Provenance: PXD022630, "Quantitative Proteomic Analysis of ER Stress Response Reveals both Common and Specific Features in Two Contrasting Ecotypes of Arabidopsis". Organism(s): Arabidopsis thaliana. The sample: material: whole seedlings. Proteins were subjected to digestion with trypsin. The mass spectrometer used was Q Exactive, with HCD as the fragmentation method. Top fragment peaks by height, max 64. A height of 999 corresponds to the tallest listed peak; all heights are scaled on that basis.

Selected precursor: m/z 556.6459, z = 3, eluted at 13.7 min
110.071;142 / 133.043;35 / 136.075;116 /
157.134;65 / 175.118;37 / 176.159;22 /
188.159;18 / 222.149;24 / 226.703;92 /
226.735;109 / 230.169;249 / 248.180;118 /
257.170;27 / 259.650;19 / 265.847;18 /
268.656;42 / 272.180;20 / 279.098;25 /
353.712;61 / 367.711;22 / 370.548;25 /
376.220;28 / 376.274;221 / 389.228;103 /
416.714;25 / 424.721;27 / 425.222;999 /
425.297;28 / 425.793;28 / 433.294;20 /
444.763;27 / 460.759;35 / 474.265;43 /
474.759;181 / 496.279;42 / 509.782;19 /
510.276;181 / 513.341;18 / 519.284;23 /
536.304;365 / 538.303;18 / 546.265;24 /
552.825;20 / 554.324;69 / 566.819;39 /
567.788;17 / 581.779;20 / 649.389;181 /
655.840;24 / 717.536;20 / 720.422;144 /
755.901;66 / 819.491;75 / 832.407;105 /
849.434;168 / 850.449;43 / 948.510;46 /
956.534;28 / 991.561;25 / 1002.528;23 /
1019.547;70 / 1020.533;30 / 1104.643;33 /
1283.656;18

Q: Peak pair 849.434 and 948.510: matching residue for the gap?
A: The difference is 99.076, which corresponds to valine (V), residue mass 99.068.

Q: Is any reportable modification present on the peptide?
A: Yes, the peptide carries a TMT 6/10/11-plex tag on the N-terminus, carbamidomethylation on C9 and a TMT 6/10/11-plex tag on K10.

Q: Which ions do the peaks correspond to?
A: y1 +K(tmt) (376.27) | y2 +C(cam) (536.30) | y2(2+) (268.66) | y3 +L (649.39) | y4 +A (720.42) | y5 +V (819.49) | b2(2+) +(tmt)-RG (222.15) | b4(2+) +QY (367.71) | b5 +D (849.43) | b5(2+) (425.22) | b6 +V (948.51) | b6(2+) (474.76) | b7 +A (1019.55) | b7(2+) (510.28) | b8(2+) +L (566.82) | y2-NH3 (519.28) | b3-NH3 (554.32) | b5-NH3 (832.41) | b5-NH3(2+) (416.71) | b7-NH3 (1002.53) | a7 (991.56) | internal-YD (279.10) | immonium C(cam) (133.04) | immonium Y (136.08) | tag ion (230.17) | b5 isotope (850.45)

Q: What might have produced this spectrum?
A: (tmt)-RGQYDVALC(cam)K(tmt) - very high, 99%